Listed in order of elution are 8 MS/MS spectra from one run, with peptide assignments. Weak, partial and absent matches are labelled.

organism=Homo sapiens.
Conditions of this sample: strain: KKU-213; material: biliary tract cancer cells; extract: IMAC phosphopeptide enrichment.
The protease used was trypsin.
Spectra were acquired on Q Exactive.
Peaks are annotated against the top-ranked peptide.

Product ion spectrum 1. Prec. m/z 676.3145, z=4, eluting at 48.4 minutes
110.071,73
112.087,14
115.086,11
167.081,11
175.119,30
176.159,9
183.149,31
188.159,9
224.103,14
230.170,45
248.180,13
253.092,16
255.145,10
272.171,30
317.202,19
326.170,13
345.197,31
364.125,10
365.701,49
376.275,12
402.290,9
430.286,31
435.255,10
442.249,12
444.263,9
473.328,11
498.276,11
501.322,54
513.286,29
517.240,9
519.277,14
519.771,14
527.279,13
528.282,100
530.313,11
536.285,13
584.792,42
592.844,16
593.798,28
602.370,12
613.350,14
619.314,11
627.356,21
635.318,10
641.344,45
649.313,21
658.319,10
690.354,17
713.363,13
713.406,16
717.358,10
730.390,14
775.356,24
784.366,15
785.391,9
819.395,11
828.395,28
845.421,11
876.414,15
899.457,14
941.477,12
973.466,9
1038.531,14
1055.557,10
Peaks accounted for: 175.119 -> y1 +R, 272.171 -> y2 +P, 730.390 -> y6, 365.701 -> y6++, 845.421 -> y7 +D, 1055.557 -> y9 +PL, 528.282 -> y9++, 317.202 -> b1 +[+229.1629]-S, 430.286 -> b2 +L, 501.322 -> b3 +A, 713.406 -> b5 +PD, 435.255 -> b6++ +R, 255.145 -> y2-NH3, 498.276 -> y4-NH3, 713.363 -> y6-NH3, 828.395 -> y7-NH3, 941.477 -> y8-NH3, 1038.531 -> y9-NH3, 519.277 -> y9-H2O++, 519.771 -> y9-NH3++, 527.279 -> b8-H3PO4++, 584.792 -> b9-H3PO4++, 649.313 -> b10-H3PO4++, 775.356 -> b12-H3PO4++, 402.290 -> a2, 473.328 -> a3, 253.092 -> internal-HD, 326.170 -> internal-DPL, 110.071 -> immonium H, 112.087 -> immonium R-NH3, 230.170 -> cleaved tag
Interpretation: [+229.1629]-SLAPDRS[+79.9663]DDEHDPLDNTSRPR, probability 99%

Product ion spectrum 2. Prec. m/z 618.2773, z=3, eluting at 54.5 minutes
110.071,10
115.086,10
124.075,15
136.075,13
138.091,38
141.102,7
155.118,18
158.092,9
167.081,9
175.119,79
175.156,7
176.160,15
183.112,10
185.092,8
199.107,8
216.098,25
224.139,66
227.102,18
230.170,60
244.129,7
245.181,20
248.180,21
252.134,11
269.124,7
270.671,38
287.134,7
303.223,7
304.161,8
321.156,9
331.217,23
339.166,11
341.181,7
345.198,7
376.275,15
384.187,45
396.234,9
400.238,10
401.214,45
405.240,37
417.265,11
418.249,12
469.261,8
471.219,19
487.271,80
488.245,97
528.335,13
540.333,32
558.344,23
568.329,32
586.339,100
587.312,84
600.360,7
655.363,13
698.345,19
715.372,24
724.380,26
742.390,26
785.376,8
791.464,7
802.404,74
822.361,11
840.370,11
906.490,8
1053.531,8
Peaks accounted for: 175.119 -> y1 +R, 304.161 -> y2 +E, 401.214 -> y3 +P, 488.245 -> y4 +S, 587.312 -> y5 +V, 715.372 -> y6 +Q, 802.404 -> y7 +S, 331.217 -> b1 +[+229.1629]-T, 418.249 -> b2 +S, 158.092 -> y1-NH3, 287.134 -> y2-NH3, 384.187 -> y3-NH3, 471.219 -> y4-NH3, 698.345 -> y6-NH3, 785.376 -> y7-NH3, 400.238 -> b2-H2O, 487.271 -> b3-H3PO4, 586.339 -> b4-H3PO4, 840.370 -> b6-H3PO4, 303.223 -> a1, 167.081 -> internal-SP-H2O, 185.092 -> internal-SP, 199.107 -> internal-PE-CO, 216.098 -> internal-SQ, 227.102 -> internal-PE, 230.170 -> cleaved tag
Interpretation: [+229.1629]-TSS[+79.9663]VS[+79.9663]SISQVSPER, probability 40% or [+229.1629]-TSS[+79.9663]VSS[+79.9663]ISQVSPER, probability 40% or [+229.1629]-TSSVS[+79.9663]S[+79.9663]ISQVSPER, probability 5%
The doubt is over which residue is modified.

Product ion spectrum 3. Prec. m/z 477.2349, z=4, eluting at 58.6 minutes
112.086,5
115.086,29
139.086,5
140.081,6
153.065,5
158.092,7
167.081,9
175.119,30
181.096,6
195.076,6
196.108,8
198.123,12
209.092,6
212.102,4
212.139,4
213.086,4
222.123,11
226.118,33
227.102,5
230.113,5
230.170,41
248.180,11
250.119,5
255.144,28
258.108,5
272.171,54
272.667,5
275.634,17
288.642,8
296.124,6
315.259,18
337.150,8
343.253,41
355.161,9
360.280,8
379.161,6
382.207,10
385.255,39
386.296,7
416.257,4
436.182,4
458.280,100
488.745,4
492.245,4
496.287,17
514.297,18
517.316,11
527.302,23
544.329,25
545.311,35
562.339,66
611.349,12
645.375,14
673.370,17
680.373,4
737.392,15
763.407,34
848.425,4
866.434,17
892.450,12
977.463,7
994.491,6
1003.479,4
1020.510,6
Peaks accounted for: 175.119 -> y1 +R, 272.171 -> y2 +P, 385.255 -> y3 +L, 514.297 -> y4 +E, 611.349 -> y5 +P, 343.253 -> b1 +[+229.1629]-L, 458.280 -> b2 +D, 545.311 -> b3 +S, 673.370 -> b4 +Q, 158.092 -> y1-NH3, 255.144 -> y2-NH3, 496.287 -> y4-H2O, 680.373 -> y6-H3PO4, 527.302 -> b3-H2O, 315.259 -> a1, 517.316 -> a3, 645.375 -> a4, 198.123 -> internal-QP-CO, 209.092 -> internal-PE-H2O, 226.118 -> internal-QP, 227.102 -> internal-PE, 230.113 -> internal-QE-CO, 258.108 -> internal-QE, 337.150 -> internal-PQE-H2O, 355.161 -> internal-PQE, 112.086 -> immonium R-NH3, 230.170 -> cleaved tag
Interpretation: [+229.1629]-LDSQPQETS[+79.9663]PELPR, probability 80% or [+229.1629]-LDSQPQET[+79.9663]SPELPR, probability 15%
The doubt is over which residue is modified.

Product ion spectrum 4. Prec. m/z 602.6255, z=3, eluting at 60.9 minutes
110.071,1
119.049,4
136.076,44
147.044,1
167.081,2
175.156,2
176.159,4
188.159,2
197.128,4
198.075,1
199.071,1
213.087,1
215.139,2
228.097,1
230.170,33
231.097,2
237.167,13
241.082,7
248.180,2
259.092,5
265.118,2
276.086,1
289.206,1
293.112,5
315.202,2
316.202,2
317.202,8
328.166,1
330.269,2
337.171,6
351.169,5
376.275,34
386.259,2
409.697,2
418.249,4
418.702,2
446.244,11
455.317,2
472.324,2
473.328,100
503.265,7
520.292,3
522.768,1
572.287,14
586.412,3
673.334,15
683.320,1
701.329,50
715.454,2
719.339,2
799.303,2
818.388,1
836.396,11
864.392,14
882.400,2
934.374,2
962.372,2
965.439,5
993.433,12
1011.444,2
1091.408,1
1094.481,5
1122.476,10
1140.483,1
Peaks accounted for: 376.275 -> y1 +K[+229.1629], 473.328 -> y2 +P, 237.167 -> y2++, 586.412 -> y3 +I, 715.454 -> y4 +E, 317.202 -> b1 +[+229.1629]-S, 446.244 -> b2 +E, 503.265 -> b3 +G, 799.303 -> b5 +S[+79.9663]E, 962.372 -> b6 +Y, 1091.408 -> b7 +E, 455.317 -> y2-H2O, 572.287 -> b4-H3PO4, 701.329 -> b5-H3PO4, 864.392 -> b6-H3PO4, 993.433 -> b7-H3PO4, 1122.476 -> b8-H3PO4, 289.206 -> a1, 418.249 -> a2, 934.374 -> a6, 231.097 -> internal-EE-CO, 241.082 -> internal-EE-H2O, 259.092 -> internal-EE, 265.118 -> internal-EY-CO, 293.112 -> internal-EY, 136.076 -> immonium Y, 230.170 -> cleaved tag
Interpretation: [+229.1629]-SEGS[+79.9663]EYEEIPK[+229.1629], probability 99%

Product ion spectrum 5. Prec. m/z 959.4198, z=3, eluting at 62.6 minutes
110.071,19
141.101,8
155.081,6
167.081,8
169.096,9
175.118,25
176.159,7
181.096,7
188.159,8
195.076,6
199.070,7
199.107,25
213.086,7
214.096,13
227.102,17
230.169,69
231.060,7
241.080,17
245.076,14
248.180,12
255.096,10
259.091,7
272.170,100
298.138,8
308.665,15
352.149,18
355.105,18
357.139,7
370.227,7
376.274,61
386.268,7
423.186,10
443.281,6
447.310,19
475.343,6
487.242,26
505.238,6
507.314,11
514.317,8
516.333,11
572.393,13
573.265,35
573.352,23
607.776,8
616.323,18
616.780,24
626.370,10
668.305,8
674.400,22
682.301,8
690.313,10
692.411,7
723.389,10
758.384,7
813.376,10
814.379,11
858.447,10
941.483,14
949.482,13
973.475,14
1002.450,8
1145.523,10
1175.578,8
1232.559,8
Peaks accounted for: 376.274 -> y1 +K[+229.1629], 447.310 -> y2 +A, 386.268 -> b1 +[+229.1629]-R, 616.323 -> b3 +DD, 308.665 -> b3++, 858.447 -> b5 +IE, 973.475 -> b6 +D, 487.242 -> b6++, 1145.523 -> b8 +GD, 573.265 -> b8++, 1232.559 -> b9 +S, 616.780 -> b9++, 682.301 -> b10++ +M, 516.333 -> y3-H3PO4, 573.352 -> y4-H3PO4, 674.400 -> y5-H3PO4, 607.776 -> b9-H2O++, 230.169 -> cleaved tag
Interpretation: [+229.1629]-RDDIEDGDSMISSATS[+79.9663]DTGS[+79.9663]AK[+229.1629], probability 30% or [+229.1629]-RDDIEDGDSMISS[+79.9663]ATSDTGS[+79.9663]AK[+229.1629], probability 25% or [+229.1629]-RDDIEDGDSMISSAT[+79.9663]SDTGS[+79.9663]AK[+229.1629], probability 20% or [+229.1629]-RDDIEDGDSMIS[+79.9663]SATSDTGS[+79.9663]AK[+229.1629], probability 15%
The doubt is over which residue is modified.

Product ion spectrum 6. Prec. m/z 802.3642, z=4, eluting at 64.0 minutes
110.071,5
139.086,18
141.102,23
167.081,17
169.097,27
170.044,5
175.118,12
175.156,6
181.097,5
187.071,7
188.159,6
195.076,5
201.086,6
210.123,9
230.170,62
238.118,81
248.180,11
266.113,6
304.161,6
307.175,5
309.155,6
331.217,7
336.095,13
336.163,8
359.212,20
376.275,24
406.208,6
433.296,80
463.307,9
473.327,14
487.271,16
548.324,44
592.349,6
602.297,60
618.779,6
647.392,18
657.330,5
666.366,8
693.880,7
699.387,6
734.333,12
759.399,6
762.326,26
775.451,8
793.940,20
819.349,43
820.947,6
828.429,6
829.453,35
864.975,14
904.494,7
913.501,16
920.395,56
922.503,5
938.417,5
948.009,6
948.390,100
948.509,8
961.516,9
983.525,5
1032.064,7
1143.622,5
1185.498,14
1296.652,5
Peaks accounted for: 376.275 -> y1 +K[+229.1629], 433.296 -> y2 +G, 548.324 -> y3 +D, 647.392 -> y4 +V, 775.451 -> y5 +Q, 904.494 -> y6 +E, 961.516 -> y7 +G, 359.212 -> b1 +[+229.1629]-E, 487.271 -> b2 +Q, 602.297 -> b3 +D, 762.326 -> b4 +C[+57.0215], 819.349 -> b5 +G, 948.390 -> b6 +E, 1143.622 -> y9-H3PO4, 693.880 -> y11-H3PO4++, 793.940 -> y13-H3PO4++, 829.453 -> y14-H3PO4++, 864.975 -> y15-H3PO4++, 913.501 -> y16-H3PO4++, 1185.498 -> b9-H3PO4, 331.217 -> a1, 734.333 -> a4, 920.395 -> a6, 141.102 -> internal-PA-CO, 169.097 -> internal-PA, 187.071 -> internal-GE, 336.095 -> internal-PAS[+79.9663], 230.170 -> cleaved tag
Interpretation: [+229.1629]-EQDC[+57.0215]GEPAS[+79.9663]PAASISRLS[+79.9663]GEQVDGK[+229.1629], probability 70% or [+229.1629]-EQDC[+57.0215]GEPAS[+79.9663]PAASIS[+79.9663]RLSGEQVDGK[+229.1629], probability 25% or [+229.1629]-EQDC[+57.0215]GEPAS[+79.9663]PAAS[+79.9663]ISRLSGEQVDGK[+229.1629], probability 5%
The doubt is over which residue is modified.

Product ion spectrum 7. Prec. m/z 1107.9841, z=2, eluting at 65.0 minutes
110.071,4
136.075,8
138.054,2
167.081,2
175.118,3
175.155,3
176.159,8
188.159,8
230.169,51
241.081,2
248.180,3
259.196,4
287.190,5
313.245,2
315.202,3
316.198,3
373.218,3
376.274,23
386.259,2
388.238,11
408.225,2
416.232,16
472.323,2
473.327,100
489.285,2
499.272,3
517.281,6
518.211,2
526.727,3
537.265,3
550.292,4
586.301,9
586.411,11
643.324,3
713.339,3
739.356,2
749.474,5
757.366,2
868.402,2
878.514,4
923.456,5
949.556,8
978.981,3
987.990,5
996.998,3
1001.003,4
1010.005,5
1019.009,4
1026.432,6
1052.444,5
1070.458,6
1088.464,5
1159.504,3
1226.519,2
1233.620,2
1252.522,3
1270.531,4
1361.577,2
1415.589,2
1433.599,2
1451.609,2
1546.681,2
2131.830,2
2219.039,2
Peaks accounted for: 376.274 -> y1 +K[+229.1629], 473.327 -> y2 +P, 586.411 -> y3 +L, 749.474 -> y4 +Y, 878.514 -> y5 +E, 949.556 -> y6 +A, 287.190 -> b1 +[+229.1629]-G, 416.232 -> b2 +E, 517.281 -> b3 +T, 499.272 -> b3-H2O, 586.301 -> b4-H3PO4, 643.324 -> b5-H3PO4, 757.366 -> b6-H3PO4, 259.196 -> a1, 388.238 -> a2, 489.285 -> a3, 136.075 -> immonium Y, 230.169 -> cleaved tag
Interpretation: [+229.1629]-GETS[+79.9663]GNES[+79.9663]DAEYLPK[+229.1629], probability 98%

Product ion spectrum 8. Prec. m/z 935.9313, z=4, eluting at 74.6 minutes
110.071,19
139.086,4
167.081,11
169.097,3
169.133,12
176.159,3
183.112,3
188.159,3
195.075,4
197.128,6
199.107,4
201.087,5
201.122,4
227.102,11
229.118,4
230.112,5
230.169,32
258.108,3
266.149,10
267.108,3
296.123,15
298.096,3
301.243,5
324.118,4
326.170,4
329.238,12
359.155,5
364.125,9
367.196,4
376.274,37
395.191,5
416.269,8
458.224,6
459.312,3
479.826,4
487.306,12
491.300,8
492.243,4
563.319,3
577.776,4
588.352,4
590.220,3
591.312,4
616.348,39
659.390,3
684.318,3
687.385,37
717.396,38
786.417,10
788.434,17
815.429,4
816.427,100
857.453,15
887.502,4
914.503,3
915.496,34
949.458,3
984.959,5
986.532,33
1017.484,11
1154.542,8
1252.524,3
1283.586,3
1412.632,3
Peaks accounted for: 376.274 -> y1 +K[+229.1629], 491.300 -> y2 +D, 717.396 -> y4 +PE, 1252.524 -> y8, 329.238 -> b1 +[+229.1629]-V, 416.269 -> b2 +S, 487.306 -> b3 +A, 616.348 -> b4 +E, 687.385 -> b5 +A, 816.427 -> b6 +E, 915.496 -> b7 +V, 986.532 -> b8 +A, 786.417 -> y5-H3PO4, 857.453 -> y6-H3PO4, 1017.484 -> y7-H3PO4, 1154.542 -> y8-H3PO4, 577.776 -> y8-H3PO4++, 1283.586 -> y9-H3PO4, 1412.632 -> y10-H3PO4, 984.959 -> y15-H3PO4++, 301.243 -> a1, 459.312 -> a3, 588.352 -> a4, 659.390 -> a5, 788.434 -> a6, 887.502 -> a7, 169.097 -> internal-AP, 169.133 -> internal-PV-CO, 183.112 -> internal-VT-H2O, 197.128 -> internal-PV, 199.107 -> internal-PE-CO, 201.087 -> internal-AE, 201.122 -> internal-VT, 227.102 -> internal-PE, 229.118 -> internal-EV, 230.112 -> internal-TQ, 258.108 -> internal-QE, 267.108 -> internal-EH, 298.096 -> internal-HC[+57.0215], 326.170 -> internal-PEV, 359.155 -> internal-TQE, 364.125 -> internal-PVS[+79.9663], 458.224 -> internal-EVTQ, 590.220 -> internal-PVS[+79.9663]PE, 684.318 -> internal-PEVTQE, 110.071 -> immonium H, 230.169 -> cleaved tag
Interpretation: [+229.1629]-VSAEAEVAPVS[+79.9663]PEVTQEVVEEHC[+57.0215]AS[+79.9663]PEDK[+229.1629], probability 98%